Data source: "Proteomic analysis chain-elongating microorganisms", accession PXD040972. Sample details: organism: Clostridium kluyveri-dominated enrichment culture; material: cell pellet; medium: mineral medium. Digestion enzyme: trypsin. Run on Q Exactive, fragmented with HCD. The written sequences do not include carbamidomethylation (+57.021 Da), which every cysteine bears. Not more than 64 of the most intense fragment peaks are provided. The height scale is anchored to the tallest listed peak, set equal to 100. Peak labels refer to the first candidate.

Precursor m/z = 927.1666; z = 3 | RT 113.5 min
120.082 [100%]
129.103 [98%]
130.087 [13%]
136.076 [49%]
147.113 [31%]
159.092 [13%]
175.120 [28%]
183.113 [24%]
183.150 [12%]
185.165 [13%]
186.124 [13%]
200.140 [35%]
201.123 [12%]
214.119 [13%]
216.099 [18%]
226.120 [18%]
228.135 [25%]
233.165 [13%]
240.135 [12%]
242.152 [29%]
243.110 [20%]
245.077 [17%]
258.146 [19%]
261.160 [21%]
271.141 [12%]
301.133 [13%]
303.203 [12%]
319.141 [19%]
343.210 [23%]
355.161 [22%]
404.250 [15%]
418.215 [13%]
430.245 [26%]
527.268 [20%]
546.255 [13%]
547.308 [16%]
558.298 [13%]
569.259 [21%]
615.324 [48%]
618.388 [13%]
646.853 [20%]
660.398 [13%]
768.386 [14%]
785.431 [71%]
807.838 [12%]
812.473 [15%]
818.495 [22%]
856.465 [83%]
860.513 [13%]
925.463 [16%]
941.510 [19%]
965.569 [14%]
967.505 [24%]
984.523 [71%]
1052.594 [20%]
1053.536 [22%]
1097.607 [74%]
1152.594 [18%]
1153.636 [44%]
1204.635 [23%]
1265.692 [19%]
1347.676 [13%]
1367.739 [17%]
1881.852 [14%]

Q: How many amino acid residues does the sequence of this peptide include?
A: Length: 26 residues.

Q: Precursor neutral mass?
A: First m/z − 1.00728, then × 3: 2778.478 Da.

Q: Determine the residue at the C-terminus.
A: Arginine (R).

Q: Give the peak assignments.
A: 175.120 [y1], 343.210 [y3], 430.245 [y4], 558.298 [y5], 615.324 [y6], 785.431 [y8], 856.465 [y9], 984.523 [y10], 1097.607 [y11], 1367.739 [y14], 214.119 [b2], 1053.536 [b9], 527.268 [b9(2+)], 1152.594 [b10], 1265.692 [b11], 271.141 [y5-NH3(2+)], 967.505 [y10-NH3], 646.853 [y13-H2O(2+)], 186.124 [a2], 216.099 [int. QS], 228.135 [int. GLG], 233.165 [int. IF-CO], 242.152 [int. QI], 245.077 [int. DE], 261.160 [int. IF], 319.141 [int. FGN], 355.161 [int. PEQ], 120.082 [imm(F)]

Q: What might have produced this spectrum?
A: NVKPEQIDEVIFGNVIQAGLGQSPAR (prob. 99%)

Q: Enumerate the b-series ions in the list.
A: b2, b9, b10 and b11.

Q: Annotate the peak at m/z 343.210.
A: The peak at m/z 343.210 comes from y3, that is, the last 3 residues (PAR), charge 1+.

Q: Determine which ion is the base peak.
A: At m/z 120.082 the ion is imm(F), which denotes the immonium ion of phenylalanine.

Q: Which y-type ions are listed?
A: y1, y3, y4, y5, y6, y8, y9, y10, y11 and y14.